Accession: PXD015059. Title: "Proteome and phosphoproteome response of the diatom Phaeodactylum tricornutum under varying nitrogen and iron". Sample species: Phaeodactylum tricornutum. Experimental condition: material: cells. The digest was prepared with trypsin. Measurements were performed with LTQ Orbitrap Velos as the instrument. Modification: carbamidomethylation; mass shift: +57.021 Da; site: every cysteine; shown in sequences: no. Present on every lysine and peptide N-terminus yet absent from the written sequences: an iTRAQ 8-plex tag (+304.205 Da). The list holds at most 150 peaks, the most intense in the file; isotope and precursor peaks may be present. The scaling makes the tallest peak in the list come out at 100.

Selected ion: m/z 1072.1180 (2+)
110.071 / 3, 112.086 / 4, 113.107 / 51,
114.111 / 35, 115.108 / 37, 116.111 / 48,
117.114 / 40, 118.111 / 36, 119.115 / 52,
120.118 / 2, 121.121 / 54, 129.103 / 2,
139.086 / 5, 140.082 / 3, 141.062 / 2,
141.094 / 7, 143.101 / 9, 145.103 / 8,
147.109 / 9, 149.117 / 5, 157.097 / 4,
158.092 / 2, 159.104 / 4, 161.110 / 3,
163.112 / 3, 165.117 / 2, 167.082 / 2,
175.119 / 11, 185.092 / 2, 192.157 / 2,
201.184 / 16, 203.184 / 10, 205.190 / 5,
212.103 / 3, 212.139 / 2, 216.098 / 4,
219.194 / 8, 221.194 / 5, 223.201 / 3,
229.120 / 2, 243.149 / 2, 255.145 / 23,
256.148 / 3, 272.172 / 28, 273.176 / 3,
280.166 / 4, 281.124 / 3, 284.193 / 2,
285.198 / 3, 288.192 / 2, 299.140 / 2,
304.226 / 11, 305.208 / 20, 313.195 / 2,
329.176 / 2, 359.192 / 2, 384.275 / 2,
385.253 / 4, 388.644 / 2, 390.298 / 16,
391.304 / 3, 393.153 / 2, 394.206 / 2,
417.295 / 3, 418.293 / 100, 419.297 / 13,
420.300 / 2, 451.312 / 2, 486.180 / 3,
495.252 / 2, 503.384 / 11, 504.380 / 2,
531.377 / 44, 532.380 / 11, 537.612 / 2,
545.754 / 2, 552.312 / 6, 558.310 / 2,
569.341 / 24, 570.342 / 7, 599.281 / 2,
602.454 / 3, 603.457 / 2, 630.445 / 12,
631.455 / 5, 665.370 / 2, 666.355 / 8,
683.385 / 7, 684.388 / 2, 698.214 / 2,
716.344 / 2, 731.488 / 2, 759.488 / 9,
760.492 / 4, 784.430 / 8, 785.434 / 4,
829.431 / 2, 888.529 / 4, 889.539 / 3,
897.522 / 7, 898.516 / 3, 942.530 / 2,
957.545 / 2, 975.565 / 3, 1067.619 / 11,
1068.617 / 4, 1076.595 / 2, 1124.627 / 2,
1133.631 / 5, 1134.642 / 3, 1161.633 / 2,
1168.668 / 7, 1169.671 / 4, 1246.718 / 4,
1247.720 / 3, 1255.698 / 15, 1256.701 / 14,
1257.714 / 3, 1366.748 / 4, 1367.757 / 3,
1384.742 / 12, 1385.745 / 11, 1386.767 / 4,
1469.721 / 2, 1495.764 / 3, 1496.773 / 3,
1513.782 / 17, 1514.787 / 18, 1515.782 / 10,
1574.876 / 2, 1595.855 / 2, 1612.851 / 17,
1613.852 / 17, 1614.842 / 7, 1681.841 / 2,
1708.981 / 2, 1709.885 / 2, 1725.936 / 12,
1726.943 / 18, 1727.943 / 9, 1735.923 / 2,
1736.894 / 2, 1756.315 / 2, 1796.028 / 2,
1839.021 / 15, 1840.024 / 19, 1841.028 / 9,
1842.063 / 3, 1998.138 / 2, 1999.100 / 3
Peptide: LLVEESTGLLTNPSIPR
Conf.: high, 99%
Molecular formula: C88[13C]7H163N24[15N]O30
Matched intensity: 78%
Bond coverage: 15 of 16
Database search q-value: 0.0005
Source protein: Eukaryotic translation initiation factor 3 subunit M (PTTT1_LOCUS25310, A0A8J9S7X9)
Residues: 147-163
Protein's organism: Phaeodactylum tricornutum
Precursor neutral mass: 2142.221 Da
Residues the ladder does not order: P13-S14
Assigned peaks:
mz,ion
418.293,b(1)
121.121,reporter
119.115,reporter
113.107,reporter
116.111,reporter
531.377,b(2)
117.114,reporter
115.108,reporter
118.111,reporter
114.111,reporter
272.172,y(2)
569.341,y(5)
255.145,y(2)-NH3
1514.787,y(14) iso1
1726.943,y(16) iso1
1513.782,y(14)
1613.852,y(15) iso1
1612.851,y(15)
390.298,a(1)
1255.698,y(12)
1256.701,y(12) iso1
419.297,b(1) iso1
1384.742,y(13)
1725.936,y(16)
630.445,b(3)
503.384,a(2)
1385.745,y(13) iso1
175.119,y(1)
532.380,b(2) iso1
1067.619,y(10)
1515.782,y(14) iso2
1727.943,y(16) iso2
759.488,b(4)
666.355,y(6)-NH3
784.430,y(7)
683.385,y(6)
570.342,y(5) iso1
1168.668,y(11)
1614.842,y(15) iso2
897.522,y(8)
552.312,y(5)-NH3
1133.631,b(8)
1169.671,y(11) iso1
157.097,int. PS-CO
785.434,y(7) iso1
112.086,Imm-R-NH3
1366.748,y(13)-H2O
1246.718,b(9)
1068.617,y(10) iso1
760.492,b(4) iso1
216.098,int. TN
888.529,b(5)
385.253,y(3)
212.103,int. NP
273.176,y(2) iso1
1367.757,y(13)-H2O iso1
1247.720,b(9) iso1
391.304,a(1) iso1
1257.714,y(12) iso2
889.539,b(5) iso1
975.565,b(6)
1495.764,y(14)-H2O
602.454,a(3)
256.148,y(2)-NH3 iso1
1134.642,b(8) iso1
1496.773,y(14)-H2O iso1
158.092,y(1)-NH3
185.092,int. PS
684.388,y(6) iso1
229.120,int. VE
420.300,b(1) iso2
167.082,int. PS-H2O
359.192,int. STGL
120.118,reporter
957.545,b(6)-H2O
1574.876,b(12)
665.370,y(6)-H2O
603.457,a(3) iso1